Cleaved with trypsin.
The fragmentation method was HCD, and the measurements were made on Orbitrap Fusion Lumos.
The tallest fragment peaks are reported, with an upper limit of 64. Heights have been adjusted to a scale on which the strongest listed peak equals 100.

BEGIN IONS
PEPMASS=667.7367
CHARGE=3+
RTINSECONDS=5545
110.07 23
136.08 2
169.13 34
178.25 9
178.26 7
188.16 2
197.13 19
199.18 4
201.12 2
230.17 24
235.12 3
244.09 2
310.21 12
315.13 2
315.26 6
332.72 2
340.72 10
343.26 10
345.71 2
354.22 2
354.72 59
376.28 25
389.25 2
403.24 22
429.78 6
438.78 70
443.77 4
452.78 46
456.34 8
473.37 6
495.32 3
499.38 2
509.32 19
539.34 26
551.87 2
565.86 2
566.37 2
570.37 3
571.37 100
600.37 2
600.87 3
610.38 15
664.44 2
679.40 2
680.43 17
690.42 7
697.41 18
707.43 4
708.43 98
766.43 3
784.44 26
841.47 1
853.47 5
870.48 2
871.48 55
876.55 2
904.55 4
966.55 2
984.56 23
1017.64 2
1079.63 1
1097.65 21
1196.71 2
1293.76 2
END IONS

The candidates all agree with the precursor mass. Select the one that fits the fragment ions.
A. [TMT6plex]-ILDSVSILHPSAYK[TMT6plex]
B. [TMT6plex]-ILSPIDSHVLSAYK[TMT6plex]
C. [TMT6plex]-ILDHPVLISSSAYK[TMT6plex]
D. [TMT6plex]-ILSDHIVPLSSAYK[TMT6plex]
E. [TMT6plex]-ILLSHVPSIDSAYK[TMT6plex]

C, peptide [TMT6plex]-ILDHPVLISSSAYK[TMT6plex]. Matched b and y ions by option: 7 for A, 6 for B, 21 for C, 7 for D and 7 for E.

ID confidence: 0.99
Interpreted peaks:
b3+	571.37
b4+	708.43
b4++	354.72
y6+	871.48
b6++	452.78
int PV-CO	169.13
y2+	539.34
y5+	784.44
y1+	376.28
intact tag	230.17
y7+	984.56
H immonium	110.07
b5++	403.24
y8+	1097.65
int PV	197.13
b7++	509.32
y4+	697.41
a4+	680.43
y3+	610.38
int PVL	310.21
b1+	343.26
b2+	456.34
b4-H2O+	690.42
a1+	315.26
y6-H2O+	853.47
b6-H2O++	443.77
b6+	904.55
int HP	235.12
b9-H2O++ isotope	600.87
y5-H2O+	766.43
a6+	876.55
b9-H2O++	600.37
y9+	1196.71
b7+	1017.64
b4-H2O++	345.71
y10+	1293.76
Y immonium	136.08
b8++ isotope	566.37
y7-H2O+	966.55
b8++	565.86
int IS	201.12
y4-H2O+	679.40
y8-H2O+	1079.63